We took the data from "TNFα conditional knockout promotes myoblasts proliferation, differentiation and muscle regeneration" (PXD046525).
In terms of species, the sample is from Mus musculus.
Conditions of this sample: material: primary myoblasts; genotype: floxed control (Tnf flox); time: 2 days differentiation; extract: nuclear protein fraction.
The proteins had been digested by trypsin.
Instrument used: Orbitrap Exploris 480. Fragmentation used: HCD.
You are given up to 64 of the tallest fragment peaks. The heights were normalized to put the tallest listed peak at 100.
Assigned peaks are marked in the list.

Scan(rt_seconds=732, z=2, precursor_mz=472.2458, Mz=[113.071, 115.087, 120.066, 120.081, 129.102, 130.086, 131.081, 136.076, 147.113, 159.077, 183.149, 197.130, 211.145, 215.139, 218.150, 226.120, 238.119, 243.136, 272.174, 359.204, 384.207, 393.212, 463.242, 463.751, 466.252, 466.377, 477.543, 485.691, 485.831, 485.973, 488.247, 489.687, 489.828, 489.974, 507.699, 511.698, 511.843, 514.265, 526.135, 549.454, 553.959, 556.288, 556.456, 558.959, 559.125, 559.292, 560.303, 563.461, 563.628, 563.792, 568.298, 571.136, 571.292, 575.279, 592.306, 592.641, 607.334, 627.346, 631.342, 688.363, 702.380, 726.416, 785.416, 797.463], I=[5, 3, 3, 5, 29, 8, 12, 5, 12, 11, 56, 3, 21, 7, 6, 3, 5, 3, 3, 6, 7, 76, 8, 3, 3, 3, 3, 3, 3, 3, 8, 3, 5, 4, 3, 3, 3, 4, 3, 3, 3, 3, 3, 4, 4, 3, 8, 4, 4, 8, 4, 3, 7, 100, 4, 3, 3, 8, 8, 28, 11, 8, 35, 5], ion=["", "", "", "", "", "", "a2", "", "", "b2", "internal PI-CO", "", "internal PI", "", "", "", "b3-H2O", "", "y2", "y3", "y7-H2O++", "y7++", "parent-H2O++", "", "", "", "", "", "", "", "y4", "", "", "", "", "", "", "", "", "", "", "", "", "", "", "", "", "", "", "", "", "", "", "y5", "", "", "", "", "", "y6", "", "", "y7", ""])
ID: GTPISESPR [99%]
Molecular formula: C39H66N12O15 | Calculated monoisotopic mass: 942.4771 Da | Share of listed intensity explained: 60% | Backbone bonds with an ion: 6 of 8 | From protein: Utrophin (Utrn, E9Q6R7) | Protein's organism: Mus musculus | Order taken from the database: G1-T2, P8-R9